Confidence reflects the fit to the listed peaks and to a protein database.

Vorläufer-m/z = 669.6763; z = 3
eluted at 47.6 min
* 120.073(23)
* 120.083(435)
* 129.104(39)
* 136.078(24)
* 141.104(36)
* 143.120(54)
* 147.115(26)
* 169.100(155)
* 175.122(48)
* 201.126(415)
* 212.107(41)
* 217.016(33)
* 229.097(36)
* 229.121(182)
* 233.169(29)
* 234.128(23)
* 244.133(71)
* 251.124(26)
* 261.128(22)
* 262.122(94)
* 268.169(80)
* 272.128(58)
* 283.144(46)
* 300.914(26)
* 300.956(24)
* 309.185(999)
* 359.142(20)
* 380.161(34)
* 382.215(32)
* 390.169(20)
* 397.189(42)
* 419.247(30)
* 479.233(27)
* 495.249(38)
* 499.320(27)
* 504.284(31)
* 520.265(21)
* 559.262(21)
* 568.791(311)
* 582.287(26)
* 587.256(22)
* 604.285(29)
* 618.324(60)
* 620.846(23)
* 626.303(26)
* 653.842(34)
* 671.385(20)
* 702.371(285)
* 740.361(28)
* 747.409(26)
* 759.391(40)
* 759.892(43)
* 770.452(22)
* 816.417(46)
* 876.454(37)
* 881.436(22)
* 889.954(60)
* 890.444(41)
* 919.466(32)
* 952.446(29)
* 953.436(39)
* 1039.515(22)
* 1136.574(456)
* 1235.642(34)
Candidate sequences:
* DLFNNPAVPYEKDEVTR 99%
Modified residues: none
Molecular formula: C89H135N23O30
Calculated mass: 2005.9745 Da
Cleavages seen: 12 of 16
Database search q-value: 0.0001
Stretches of unproven order: D1-L2, K12-D13, E14-T16
Matched peaks: {"120.083": "imm. F", "136.078": "imm. Y", "141.104": "internal-PA-CO", "169.100": "internal-PA", "175.122": "y1", "201.126": "a2", "212.107": "internal-NP", "229.097": "internal-NN", "229.121": "b2", "234.128": "internal-FN-CO", "244.133": "y4-NH3 2+", "261.128": "internal-PY", "262.122": "internal-FN", "268.169": "internal-PAV", "283.144": "internal-NPA", "382.215": "internal-NPAV", "390.169": "internal-PYE", "397.189": "internal-NNPA", "504.284": "y4", "520.265": "y8 2+", "568.791": "y9 2+", "587.256": "b5-NH3", "604.285": "b5", "618.324": "y10 2+", "653.842": "y11 2+", "702.371": "y12 2+", "747.409": "y6", "759.391": "y13 2+", "759.892": "y13 2+ isotope", "816.417": "y14 2+", "876.454": "y7", "881.436": "y15-NH3 2+", "889.954": "y15 2+", "1039.515": "y8", "1136.574": "y9", "1235.642": "y10"}

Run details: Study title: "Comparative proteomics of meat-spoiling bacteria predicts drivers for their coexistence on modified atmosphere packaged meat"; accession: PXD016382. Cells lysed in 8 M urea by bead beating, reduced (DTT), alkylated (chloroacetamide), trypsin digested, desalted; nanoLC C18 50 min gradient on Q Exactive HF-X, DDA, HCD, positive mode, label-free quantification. Conditions of this sample: material: bacterial cells; medium: meat simulation medium; time: exponential growth phase. Digestion of the proteins employed trypsin. The fragmentation method was HCD, and the measurements were made on Q Exactive HF-X.